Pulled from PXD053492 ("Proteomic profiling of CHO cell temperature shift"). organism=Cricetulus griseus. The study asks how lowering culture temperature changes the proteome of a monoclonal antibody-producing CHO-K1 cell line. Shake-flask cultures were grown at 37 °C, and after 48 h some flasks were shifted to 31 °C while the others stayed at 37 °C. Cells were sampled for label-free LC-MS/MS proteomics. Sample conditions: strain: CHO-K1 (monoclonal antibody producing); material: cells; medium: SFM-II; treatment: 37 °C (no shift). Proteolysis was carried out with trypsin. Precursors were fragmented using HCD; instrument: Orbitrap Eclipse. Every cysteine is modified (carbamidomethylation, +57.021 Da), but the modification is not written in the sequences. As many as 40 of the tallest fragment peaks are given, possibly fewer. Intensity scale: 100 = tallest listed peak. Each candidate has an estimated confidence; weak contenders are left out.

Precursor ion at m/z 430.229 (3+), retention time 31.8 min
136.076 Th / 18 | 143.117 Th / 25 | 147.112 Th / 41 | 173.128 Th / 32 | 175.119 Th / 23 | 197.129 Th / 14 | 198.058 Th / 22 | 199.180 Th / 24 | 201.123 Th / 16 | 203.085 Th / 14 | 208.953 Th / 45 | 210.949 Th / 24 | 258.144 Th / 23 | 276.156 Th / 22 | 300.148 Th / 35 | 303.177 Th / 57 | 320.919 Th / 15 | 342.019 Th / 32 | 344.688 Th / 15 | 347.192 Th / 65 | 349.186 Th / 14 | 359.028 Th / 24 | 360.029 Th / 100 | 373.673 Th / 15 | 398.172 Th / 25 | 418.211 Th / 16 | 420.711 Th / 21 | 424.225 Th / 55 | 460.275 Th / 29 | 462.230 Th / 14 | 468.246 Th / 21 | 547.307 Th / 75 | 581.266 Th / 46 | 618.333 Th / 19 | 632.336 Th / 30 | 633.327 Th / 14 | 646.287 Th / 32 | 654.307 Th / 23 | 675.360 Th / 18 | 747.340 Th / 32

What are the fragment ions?
y1: 147.112
y2: 276.156
y3: 347.192
y4: 460.275
y5: 547.307
y7: 675.360
y2-18: 258.144
b4-17: 468.246
b6-17: 654.307
precursor-18(3+): 424.225

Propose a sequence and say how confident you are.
{"QLKDEGASLAEK": "99%"}

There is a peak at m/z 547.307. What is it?
The identity of the m/z 547.307 peak is y5: the last 5 residues (SLAEK), charge 1+.

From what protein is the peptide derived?
Tetratricopeptide repeat domain 33 (Ttc33, G3HHG9), residues 61 to 72.

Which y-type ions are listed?
y1, y2, y3, y4, y5 and y7.